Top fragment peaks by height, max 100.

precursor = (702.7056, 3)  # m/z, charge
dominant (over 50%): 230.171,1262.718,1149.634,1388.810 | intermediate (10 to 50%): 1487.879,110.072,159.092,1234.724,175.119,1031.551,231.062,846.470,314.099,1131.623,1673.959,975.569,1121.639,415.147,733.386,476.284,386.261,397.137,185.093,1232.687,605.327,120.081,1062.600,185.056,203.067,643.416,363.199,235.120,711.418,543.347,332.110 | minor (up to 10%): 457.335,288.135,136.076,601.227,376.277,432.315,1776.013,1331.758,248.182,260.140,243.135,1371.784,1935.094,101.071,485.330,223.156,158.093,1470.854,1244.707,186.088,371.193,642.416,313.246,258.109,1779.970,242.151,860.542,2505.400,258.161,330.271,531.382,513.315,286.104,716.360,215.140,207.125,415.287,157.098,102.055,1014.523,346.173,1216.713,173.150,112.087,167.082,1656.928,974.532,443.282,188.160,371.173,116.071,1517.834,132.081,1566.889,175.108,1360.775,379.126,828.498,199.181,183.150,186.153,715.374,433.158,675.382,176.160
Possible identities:
#1 DDTTWVK(tmt)GQLQELSTR [confident, 99%]
Molecular formula: C88[13C]4H149N24[15N]O31
Protein match: Microtubule-actin cross-linking factor 1, isoforms 6/7 (MACF1, O94854)
Organism: Homo sapiens
Neutral mass: 2105.095 Da
Interpreted peaks: {"230.171": "whole tag", "1388.810": "y10", "1487.879": "y11", "159.092": "immonium W", "175.119": "y1", "1031.551": "y9", "231.062": "b2", "846.470": "y7", "314.099": "b3-H2O", "1673.959": "y12", "415.147": "b4-H2O", "733.386": "y6", "476.284": "y4", "605.327": "y5", "203.067": "a2", "643.416": "int(WVK(tmt))", "363.199": "y3", "543.347": "int(K(tmt)GQ)", "332.110": "b3", "601.227": "b5-H2O", "1371.784": "y10-NH3", "101.071": "immonium Q", "158.093": "y1-NH3", "1470.854": "y11-NH3", "371.193": "int(LQE)", "642.416": "int(VK(tmt)GQ)", "716.360": "y6-NH3", "102.055": "immonium E", "1014.523": "y9-NH3", "346.173": "y3-NH3", "112.087": "immonium R-NH3", "1656.928": "y12-NH3", "974.532": "y8", "715.374": "y6-H2O", "433.158": "b4"}

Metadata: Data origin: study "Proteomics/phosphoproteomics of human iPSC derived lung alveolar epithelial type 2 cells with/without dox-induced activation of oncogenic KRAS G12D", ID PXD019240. organism=Homo sapiens. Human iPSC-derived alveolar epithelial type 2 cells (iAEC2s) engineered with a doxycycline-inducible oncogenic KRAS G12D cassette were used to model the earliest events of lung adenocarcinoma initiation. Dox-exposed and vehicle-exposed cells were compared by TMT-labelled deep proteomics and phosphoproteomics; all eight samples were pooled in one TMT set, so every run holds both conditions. Conditions of this sample: strain: iPSC line with NKX2-1 GFP and SFTPC tdTomato reporters; material: iPSC-derived alveolar epithelial type 2 cells; genotype: doxycycline-inducible KRAS G12D in AAVS1; extract: whole proteome; tmt mix: doxycycline vs vehicle. Proteolytic enzyme: trypsin. The instrument in this experiment was Q Exactive HF-X. The software merged each recognised isotope cluster into one peak at charge 1.